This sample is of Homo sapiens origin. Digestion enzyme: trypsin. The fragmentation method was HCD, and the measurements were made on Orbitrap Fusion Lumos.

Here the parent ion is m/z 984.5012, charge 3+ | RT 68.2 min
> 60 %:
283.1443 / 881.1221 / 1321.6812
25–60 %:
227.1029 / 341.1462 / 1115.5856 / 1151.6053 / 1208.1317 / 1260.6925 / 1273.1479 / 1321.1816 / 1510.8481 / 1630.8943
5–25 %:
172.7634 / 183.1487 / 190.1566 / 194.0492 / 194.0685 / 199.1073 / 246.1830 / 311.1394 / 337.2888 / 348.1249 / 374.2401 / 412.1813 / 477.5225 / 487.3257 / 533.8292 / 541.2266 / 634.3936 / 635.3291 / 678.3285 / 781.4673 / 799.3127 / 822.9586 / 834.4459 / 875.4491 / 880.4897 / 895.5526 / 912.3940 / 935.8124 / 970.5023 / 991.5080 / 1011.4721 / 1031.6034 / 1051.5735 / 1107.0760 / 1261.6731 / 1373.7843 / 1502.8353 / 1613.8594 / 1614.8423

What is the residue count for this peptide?
Length: 24 residues.

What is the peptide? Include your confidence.
1) FYPENAEEELVQEITQHLFFLQVK	confident, 99%

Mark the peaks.
283.1443 -> a(2)+; 881.1221 -> y(22)+++; 1321.6812 -> y(22)++ 13C; 1208.1317 -> y(20)++; 1321.1816 -> y(22)++; 341.1462 -> internal PEN; 1115.5856 -> y(18)++; 1630.8943 -> y(13)+; 781.4673 -> y(6)+; 541.2266 -> internal PENAE; 1031.6034 -> y(8)+; 1502.8353 -> y(12)+; 1613.8594 -> y(13)-NH3+; 1373.7843 -> y(11)+; 412.1813 -> internal PENA; 634.3936 -> y(5)+; 1107.0760 -> y(18)-NH3++; 311.1394 -> b(2)+; 246.1830 -> y(2)+; 487.3257 -> y(4)+; 374.2401 -> y(3)+